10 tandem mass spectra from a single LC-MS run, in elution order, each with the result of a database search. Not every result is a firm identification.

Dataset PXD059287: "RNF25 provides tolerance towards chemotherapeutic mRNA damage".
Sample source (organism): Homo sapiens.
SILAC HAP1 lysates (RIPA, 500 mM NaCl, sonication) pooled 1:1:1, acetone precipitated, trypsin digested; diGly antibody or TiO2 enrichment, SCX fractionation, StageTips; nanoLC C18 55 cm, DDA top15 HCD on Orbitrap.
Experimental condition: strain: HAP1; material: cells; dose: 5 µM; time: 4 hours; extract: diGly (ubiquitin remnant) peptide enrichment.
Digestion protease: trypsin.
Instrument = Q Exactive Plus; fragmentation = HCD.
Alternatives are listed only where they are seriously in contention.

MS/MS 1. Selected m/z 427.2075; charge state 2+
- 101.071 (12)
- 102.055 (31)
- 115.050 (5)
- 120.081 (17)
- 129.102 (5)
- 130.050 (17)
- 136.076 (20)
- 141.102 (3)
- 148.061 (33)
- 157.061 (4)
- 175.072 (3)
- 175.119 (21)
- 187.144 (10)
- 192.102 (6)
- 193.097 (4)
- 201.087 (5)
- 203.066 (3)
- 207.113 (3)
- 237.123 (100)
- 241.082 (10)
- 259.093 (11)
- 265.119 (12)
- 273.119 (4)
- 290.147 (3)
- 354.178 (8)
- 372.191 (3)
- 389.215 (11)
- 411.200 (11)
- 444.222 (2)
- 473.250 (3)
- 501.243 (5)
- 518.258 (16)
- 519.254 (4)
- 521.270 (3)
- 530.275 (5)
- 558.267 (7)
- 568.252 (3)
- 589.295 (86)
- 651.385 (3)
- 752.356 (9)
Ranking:
#1 TYAEVDR	99%
Fragment assignments: {"102.06": "Imm-E", "136.08": "Imm-Y", "175.12": "y1", "201.09": "int. AE", "237.12": "a2", "265.12": "b2", "273.12": "y2-NH3", "290.15": "y2", "372.19": "y3-NH3", "389.22": "y3", "518.26": "y4", "589.30": "y5", "752.36": "y6"}

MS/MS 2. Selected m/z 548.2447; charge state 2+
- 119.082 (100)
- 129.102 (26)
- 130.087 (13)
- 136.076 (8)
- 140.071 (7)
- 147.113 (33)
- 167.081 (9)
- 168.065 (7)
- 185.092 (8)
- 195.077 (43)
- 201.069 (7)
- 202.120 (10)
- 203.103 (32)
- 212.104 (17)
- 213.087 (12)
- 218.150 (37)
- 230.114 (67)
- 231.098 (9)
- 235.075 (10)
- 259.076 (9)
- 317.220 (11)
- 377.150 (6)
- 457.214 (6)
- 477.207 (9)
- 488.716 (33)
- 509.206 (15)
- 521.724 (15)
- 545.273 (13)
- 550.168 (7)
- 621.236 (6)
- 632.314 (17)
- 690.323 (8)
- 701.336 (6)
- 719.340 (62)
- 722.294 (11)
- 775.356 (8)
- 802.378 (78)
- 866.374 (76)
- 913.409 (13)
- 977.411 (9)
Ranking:
#1 TQM[+15.9949]SSC[+125.0477]VAK	90%
Fragment assignments: {"129.10": "y1-H2O", "130.09": "y1-NH3", "147.11": "y1", "202.12": "a2", "212.10": "b2-H2O", "213.09": "b2-NH3", "218.15": "y2", "230.11": "b2", "235.08": "int. M[+15.9949]S", "317.22": "y3", "377.15": "b3", "488.72": "y8-H2O++", "545.27": "y4", "550.17": "int. M[+15.9949]SSC[+125.0477]", "632.31": "y5", "701.34": "y6-H2O", "719.34": "y6", "802.38": "y7-CH4SO", "866.37": "y7", "977.41": "y8-NH3"}

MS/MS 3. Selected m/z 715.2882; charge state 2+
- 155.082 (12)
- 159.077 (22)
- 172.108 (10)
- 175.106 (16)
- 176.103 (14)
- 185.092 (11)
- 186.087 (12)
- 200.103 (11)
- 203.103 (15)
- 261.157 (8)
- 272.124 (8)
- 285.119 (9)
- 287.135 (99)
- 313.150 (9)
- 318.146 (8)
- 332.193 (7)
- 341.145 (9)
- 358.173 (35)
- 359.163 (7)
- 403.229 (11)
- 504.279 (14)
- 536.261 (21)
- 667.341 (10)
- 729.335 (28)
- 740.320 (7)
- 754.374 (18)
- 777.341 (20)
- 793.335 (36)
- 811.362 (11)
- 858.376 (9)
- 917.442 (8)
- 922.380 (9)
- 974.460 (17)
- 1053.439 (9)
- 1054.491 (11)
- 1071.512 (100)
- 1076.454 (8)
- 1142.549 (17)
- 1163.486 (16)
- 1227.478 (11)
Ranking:
#1 TTSSMEPNEM[+15.9949]MR	50%
#2 TTSSMEPNEMM[+15.9949]R	40%
Fragment assignments (first sequence): {"175.11": "a2", "185.09": "b2-H2O", "203.10": "b2", "272.12": "b3-H2O", "359.16": "b4-H2O", "729.34": "y6-CH4SO", "793.34": "y6", "858.38": "y7-CH4SO", "922.38": "y7", "1076.45": "y9-CH4SO", "1163.49": "y10-CH4SO", "1227.48": "y10"}
Likely co-fragmented peptide: TGQAPGYSYTAANK, 2+, precursor 714.84. Ions: b2 159.08, y2 261.16, b3 287.14, y3 332.19, b4 358.17, y4 403.23, y5 504.28, y6 667.34, y7 754.37, y8 917.44, y9 974.46, y10 1071.51, y11 1142.55

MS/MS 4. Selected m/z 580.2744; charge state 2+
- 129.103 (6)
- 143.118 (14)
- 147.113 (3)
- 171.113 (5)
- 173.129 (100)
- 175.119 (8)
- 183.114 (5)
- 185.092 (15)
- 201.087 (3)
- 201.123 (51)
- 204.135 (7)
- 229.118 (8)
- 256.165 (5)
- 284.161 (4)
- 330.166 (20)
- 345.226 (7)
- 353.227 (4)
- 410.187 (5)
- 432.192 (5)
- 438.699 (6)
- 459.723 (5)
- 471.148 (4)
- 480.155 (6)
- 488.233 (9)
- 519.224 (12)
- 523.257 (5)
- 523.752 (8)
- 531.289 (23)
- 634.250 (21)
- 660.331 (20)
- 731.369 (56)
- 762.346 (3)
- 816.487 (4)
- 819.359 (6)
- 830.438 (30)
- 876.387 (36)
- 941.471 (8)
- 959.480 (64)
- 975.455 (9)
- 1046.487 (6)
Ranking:
#1 [+42.0106]-AAVK[+114.0429]DSC[+125.0477]GK	90%
Fragment assignments: {"129.10": "y1-H2O", "147.11": "y1", "185.09": "b2", "204.14": "y2", "256.17": "a3", "284.16": "b3", "432.19": "y3", "438.70": "y6++", "488.23": "y7++", "519.22": "y4", "523.75": "y8++", "634.25": "y5", "876.39": "y6", "975.46": "y7", "1046.49": "y8"}
Likely co-fragmented peptide: TVEVAEGEAVR, 2+, precursor 580.30. Ions: y1 175.12, b2 201.12, b3 330.17, y3 345.23, y5 531.29, y6 660.33, y7 731.37, y8 830.44, y9 959.48

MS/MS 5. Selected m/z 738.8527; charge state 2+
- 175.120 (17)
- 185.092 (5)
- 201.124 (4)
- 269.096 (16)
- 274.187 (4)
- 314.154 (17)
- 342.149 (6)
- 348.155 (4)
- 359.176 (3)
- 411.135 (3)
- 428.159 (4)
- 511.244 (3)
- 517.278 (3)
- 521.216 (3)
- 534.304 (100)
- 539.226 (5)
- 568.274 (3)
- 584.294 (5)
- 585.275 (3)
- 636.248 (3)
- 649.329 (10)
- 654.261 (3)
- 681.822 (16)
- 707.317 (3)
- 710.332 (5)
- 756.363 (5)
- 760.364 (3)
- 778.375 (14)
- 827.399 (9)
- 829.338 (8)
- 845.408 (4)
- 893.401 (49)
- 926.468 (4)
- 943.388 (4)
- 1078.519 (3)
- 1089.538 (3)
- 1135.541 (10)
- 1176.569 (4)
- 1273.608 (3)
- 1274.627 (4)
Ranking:
#1 C[+125.0477]LK[+114.0429]DEDPYVR	90%
Fragment assignments: {"175.12": "y1", "274.19": "y2", "314.15": "a2", "342.15": "b2", "517.28": "y4-NH3", "534.30": "y4", "568.27": "y8++", "649.33": "y5", "760.36": "y6-H2O", "778.38": "y6", "893.40": "y7", "943.39": "b6", "1135.54": "y8"}

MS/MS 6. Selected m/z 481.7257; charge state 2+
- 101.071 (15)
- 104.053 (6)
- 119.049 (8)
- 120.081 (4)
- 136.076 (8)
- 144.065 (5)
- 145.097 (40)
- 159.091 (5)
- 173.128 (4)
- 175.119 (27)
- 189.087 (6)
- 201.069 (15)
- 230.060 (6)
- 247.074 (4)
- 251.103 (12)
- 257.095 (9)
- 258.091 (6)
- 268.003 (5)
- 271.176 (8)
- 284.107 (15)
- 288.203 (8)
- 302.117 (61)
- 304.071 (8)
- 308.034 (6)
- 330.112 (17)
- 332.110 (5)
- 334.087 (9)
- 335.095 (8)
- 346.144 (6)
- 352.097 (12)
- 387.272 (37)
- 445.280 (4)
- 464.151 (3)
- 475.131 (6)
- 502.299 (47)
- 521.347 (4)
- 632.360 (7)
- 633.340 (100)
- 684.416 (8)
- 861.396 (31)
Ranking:
#1 TC[+125.0477]MDVLR	90%
Fragment assignments: {"104.05": "Imm-M", "175.12": "y1", "247.07": "int. MD", "271.18": "y2-NH3", "288.20": "y2", "302.12": "a2", "330.11": "b2", "346.14": "int. MDV", "387.27": "y3", "475.13": "int. C[+125.0477]MD", "502.30": "y4", "633.34": "y5", "861.40": "y6"}

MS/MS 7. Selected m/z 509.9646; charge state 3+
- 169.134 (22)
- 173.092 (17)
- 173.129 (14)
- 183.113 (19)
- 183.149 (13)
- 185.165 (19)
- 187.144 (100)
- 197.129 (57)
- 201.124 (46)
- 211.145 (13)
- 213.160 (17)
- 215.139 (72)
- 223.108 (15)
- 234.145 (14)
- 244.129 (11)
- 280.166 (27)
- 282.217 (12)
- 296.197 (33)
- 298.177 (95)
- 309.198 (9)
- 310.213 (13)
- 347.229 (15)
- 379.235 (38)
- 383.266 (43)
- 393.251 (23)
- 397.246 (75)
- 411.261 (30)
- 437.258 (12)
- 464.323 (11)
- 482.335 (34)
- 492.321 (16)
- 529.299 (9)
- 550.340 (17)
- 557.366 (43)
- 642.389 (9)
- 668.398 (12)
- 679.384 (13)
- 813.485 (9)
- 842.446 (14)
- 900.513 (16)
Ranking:
#1 TLTAAAVSGAQPILSK	90%
Fragment assignments: {"173.09": "int. TA", "173.13": "int. LS-CO", "183.11": "int. LS-H2O", "183.15": "int. PI-CO", "187.14": "a2", "197.13": "b2-H2O", "201.12": "int. LS", "211.15": "int. PI", "215.14": "b2", "234.15": "y2", "244.13": "int. TAA", "298.18": "b3-H2O", "347.23": "y3", "411.26": "int. PILS", "529.30": "b6", "557.37": "y5", "668.40": "y6-NH3", "813.49": "y8", "900.51": "y9"}

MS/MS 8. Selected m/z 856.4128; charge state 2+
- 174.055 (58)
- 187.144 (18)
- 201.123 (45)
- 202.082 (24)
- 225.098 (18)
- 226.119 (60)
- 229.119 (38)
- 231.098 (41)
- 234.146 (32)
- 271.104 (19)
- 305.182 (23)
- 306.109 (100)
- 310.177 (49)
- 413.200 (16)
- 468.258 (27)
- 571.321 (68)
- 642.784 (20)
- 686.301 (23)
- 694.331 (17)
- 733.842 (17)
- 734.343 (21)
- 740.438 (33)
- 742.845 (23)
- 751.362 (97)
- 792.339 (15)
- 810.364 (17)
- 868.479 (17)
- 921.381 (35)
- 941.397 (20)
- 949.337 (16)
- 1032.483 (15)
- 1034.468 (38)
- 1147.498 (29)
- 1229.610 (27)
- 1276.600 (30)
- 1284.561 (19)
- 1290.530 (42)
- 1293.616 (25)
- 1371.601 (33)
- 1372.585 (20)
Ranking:
#1 [-17.0265]-QVPQK[+114.0429]LEQC[+125.0477]MASK	90%
Fragment assignments: {"234.15": "y2", "305.18": "y3", "468.26": "int. PQK[+114.0429]", "742.85": "y11-NH3++", "751.36": "y11++", "792.34": "y6", "921.38": "y7", "1034.47": "y8", "1276.60": "b9"}
Likely co-fragmented peptide: DLISHDEMFSDIYK, 2+, precursor 856.90. Ions: b2 229.12, y2 310.18, b7 810.36, y9 1147.50, y10 1284.56, b11 1290.53

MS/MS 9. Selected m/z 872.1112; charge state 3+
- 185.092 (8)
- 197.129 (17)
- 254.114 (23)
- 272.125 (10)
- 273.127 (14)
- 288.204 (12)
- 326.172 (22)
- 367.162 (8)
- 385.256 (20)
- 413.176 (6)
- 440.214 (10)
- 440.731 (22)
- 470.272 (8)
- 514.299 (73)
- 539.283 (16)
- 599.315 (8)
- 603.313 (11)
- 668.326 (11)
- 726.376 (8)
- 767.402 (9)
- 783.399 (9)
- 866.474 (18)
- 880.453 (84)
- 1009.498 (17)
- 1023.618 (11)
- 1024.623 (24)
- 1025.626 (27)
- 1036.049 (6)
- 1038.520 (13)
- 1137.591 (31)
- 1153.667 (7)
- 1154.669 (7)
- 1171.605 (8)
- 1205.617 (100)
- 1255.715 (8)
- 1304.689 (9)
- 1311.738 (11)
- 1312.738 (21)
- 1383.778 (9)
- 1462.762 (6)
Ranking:
#1 [+42.0106]-MVPSSPAVEK[+114.0429]QVPVEPGPDPELR	90%
Fragment assignments: {"185.09": "int. PS", "197.13": "int. VP", "254.11": "int. PSS-H2O", "272.13": "int. PSS", "273.13": "b2", "288.20": "y2", "326.17": "int. PVE", "367.16": "int. PGPD", "440.21": "int. PSSPA", "440.73": "y8++", "470.27": "int. K[+114.0429]QV", "514.30": "y4", "539.28": "int. PSSPAV", "599.32": "int. VEK[+114.0429]Q", "603.31": "y11++", "726.38": "y6", "767.40": "int. PAVEK[+114.0429]Q", "783.40": "y7", "880.45": "y8", "1009.50": "y9", "1036.05": "y18++", "1171.61": "y21++", "1205.62": "y11", "1304.69": "y12"}

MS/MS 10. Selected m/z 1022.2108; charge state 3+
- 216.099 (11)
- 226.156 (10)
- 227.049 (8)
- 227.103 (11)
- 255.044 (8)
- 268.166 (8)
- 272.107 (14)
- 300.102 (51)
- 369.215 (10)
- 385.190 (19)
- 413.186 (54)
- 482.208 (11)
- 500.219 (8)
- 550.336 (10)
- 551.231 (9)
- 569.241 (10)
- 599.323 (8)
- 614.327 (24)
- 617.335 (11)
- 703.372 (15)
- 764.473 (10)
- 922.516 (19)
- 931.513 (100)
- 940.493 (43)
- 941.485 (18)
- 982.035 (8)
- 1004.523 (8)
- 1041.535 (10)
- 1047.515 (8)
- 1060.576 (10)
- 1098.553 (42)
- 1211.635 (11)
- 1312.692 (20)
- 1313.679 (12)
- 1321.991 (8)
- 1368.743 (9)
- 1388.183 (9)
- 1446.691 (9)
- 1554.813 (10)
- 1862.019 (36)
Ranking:
#1 C[+125.0477]ALSSPSLAFTPPIK[+114.0429]TLGTPTQPGSTPR	90%
Fragment assignments: {"272.11": "a2", "300.10": "b2", "369.22": "int. PSLA", "385.19": "a3", "413.19": "b3", "482.21": "b4-H2O", "500.22": "b4", "550.34": "int. PPIK[+114.0429]", "569.24": "b5-H2O", "614.33": "y6", "617.34": "int. PSLAFT", "764.47": "int. PPIK[+114.0429]TL", "922.52": "y17-H2O++", "931.51": "y17++", "940.49": "y9", "982.04": "y18++", "1041.54": "y10", "1098.55": "y11", "1211.64": "y12", "1312.69": "y13", "1862.02": "y17"}